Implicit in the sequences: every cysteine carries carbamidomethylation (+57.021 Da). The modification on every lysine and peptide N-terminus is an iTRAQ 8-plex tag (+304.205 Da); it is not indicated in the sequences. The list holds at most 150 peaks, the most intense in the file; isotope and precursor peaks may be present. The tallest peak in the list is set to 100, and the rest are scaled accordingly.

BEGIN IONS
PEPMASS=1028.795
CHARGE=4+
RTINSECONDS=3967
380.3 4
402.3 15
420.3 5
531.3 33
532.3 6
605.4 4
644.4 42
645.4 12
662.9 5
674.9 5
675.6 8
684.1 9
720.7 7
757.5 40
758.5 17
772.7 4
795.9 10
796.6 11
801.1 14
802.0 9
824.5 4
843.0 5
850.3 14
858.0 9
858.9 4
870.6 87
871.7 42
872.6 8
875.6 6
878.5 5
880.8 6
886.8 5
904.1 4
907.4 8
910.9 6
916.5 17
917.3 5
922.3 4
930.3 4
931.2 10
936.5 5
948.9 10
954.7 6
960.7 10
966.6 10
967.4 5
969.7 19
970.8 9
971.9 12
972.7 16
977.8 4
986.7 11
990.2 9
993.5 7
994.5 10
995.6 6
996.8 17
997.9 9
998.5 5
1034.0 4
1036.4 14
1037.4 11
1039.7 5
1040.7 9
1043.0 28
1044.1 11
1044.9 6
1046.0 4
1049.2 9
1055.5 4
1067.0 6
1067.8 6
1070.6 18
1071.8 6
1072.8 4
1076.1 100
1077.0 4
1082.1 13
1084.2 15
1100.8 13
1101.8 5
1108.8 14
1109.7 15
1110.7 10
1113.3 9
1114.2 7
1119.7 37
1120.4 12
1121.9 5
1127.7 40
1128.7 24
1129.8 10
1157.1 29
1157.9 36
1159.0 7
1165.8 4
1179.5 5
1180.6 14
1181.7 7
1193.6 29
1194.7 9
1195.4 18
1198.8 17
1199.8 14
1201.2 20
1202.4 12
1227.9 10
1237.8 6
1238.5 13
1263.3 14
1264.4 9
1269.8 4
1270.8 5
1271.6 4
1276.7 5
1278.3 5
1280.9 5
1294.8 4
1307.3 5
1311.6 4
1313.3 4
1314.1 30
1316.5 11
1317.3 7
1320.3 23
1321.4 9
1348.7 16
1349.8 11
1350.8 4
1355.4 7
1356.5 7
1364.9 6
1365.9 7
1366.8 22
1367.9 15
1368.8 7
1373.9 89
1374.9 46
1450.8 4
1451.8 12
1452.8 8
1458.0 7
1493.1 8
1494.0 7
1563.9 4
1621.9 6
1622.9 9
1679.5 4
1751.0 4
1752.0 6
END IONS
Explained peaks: none made
Best match: no peptide assigned
Precursor neutral mass: 4111.151 Da

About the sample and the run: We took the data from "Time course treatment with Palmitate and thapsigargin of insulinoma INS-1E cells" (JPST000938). Source organism: Rattus rattus. Experimental condition: material: INS-1E insulinoma cells; strain: INS-1E. Proteolytic enzyme: trypsin. These are CID spectra acquired on LTQ Orbitrap Velos. Low-resolution MS/MS; allow 0.5 m/z on fragment masses.